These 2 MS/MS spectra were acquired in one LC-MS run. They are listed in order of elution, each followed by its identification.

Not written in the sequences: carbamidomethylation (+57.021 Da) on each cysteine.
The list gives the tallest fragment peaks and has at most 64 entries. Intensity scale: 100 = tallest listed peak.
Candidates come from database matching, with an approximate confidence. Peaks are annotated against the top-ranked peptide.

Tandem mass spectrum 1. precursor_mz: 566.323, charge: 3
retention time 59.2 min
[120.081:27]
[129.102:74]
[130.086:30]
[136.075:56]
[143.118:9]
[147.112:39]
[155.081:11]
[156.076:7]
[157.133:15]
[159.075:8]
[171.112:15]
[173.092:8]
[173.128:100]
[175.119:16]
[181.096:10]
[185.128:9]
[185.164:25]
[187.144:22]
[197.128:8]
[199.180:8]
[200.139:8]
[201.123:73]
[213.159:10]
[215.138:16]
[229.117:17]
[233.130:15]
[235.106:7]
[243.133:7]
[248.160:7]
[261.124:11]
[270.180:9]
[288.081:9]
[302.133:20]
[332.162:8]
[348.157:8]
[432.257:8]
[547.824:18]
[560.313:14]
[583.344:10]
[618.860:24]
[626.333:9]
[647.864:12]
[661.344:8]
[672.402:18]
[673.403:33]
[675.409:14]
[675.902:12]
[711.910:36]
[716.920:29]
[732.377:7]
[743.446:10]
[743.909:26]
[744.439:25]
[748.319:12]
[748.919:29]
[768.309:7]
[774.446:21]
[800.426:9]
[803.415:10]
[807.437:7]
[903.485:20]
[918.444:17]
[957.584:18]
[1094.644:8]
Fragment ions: 173.13 is a2 | 129.10 is y1-H2O | 201.12 is b2 | 147.11 is y1 | 130.09 is y1-NH3 | 748.92 is y14(2+) | 716.92 is y14-CH4SO(2+) | 618.86 is y12(2+) | 547.82 is y10(2+) | 957.58 is y9 | 560.31 is parent-H2O(3+) | 675.41 is y13(2+) | 583.34 is y11(2+) | 1094.64 is y10 | 661.34 is b13-NH3(2+) | 332.16 is internal M(ox)IA | 348.16 is b3
Peptide call: TVM(ox)IAAHGNSLRAIVK - fairly confident, 90%
Calculated mass: 1695.9454 Da

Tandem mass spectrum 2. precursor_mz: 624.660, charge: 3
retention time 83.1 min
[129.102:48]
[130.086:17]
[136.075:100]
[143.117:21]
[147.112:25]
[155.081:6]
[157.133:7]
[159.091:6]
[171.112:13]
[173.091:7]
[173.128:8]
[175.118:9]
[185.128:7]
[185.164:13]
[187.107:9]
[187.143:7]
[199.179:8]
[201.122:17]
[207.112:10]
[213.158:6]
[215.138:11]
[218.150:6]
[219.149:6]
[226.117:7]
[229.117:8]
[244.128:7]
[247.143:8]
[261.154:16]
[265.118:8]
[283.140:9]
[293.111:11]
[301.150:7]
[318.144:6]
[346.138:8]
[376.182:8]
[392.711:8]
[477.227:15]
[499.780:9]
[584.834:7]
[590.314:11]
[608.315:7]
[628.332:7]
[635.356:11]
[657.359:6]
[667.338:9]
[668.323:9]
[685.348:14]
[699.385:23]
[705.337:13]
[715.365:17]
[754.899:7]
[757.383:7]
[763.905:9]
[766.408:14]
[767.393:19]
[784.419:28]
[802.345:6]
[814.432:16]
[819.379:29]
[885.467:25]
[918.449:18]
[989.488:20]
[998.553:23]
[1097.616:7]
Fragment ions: 129.10 is y1-H2O | 819.38 is y7 | 784.42 is b7 | 147.11 is y1 | 989.49 is y9 | 767.39 is b7-NH3 | 918.45 is y8 | 130.09 is y1-NH3 | 261.15 is y2 | 477.23 is y4 | 766.41 is b7-H2O | 685.35 is b6 | 705.34 is y6 | 590.31 is y5 | 668.32 is b6-NH3 | 667.34 is b6-H2O | 392.71 is b7(2+) | 376.18 is y3 | 244.13 is y2-NH3
Peptide call: QKADLEVVAVNDLTDNK - confident, 99%
Calculated mass: 1870.9636 Da

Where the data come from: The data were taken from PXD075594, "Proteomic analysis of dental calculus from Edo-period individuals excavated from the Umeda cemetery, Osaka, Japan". Palaeoproteomic analysis of dental calculus from premodern commoners buried in an urban cemetery, used to identify dietary proteins and assess the accessibility of food items. Calculus from each individual was extracted separately, and EDTA and pellet fractions were analysed by LC-MS/MS alongside bone collagen stable isotope analysis. Sample details: organism: Homo sapiens; material: dental calculus (archaeological). Digested with trypsin. MS/MS on Q Exactive Plus, fragmentation by HCD.